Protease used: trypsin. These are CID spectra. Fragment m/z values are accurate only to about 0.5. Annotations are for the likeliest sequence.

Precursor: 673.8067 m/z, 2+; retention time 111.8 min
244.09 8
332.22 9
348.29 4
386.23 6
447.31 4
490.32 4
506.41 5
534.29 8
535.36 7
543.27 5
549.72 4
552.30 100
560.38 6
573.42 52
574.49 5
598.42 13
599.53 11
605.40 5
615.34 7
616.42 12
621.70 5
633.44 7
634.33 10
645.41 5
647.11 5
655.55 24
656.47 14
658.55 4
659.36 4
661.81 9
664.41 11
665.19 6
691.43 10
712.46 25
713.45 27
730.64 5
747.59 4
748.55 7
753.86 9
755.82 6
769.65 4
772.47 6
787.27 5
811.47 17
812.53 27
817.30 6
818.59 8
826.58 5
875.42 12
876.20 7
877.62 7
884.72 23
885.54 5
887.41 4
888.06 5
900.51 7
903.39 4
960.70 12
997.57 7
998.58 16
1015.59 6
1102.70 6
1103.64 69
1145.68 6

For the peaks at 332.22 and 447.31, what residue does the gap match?
The peaks are 115.09 apart, matching aspartate (D) with residue mass 115.03.

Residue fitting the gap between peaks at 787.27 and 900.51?
A residue mass of 113.08, that of leucine or isoleucine (L/I), matches the observed gap of 113.24.

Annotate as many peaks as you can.
332.22 [y2], 447.31 [y3], 560.38 [y4], 691.43 [y5], 877.62 [y6], 1103.64 [y8], 552.30 [y8²⁺], 244.09 [b2], 787.27 [b6], 900.51 [b7], 1015.59 [b8], 997.57 [b8-H2O]

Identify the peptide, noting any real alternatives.
1. NEPEWMLDFR[Label:13C(6)15N(4)] | secure, 99%

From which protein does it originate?
Iron-sulfur cluster assembly SufBD family protein SAV0846 (SAV0846, Q99VF9), residues 42 to 51.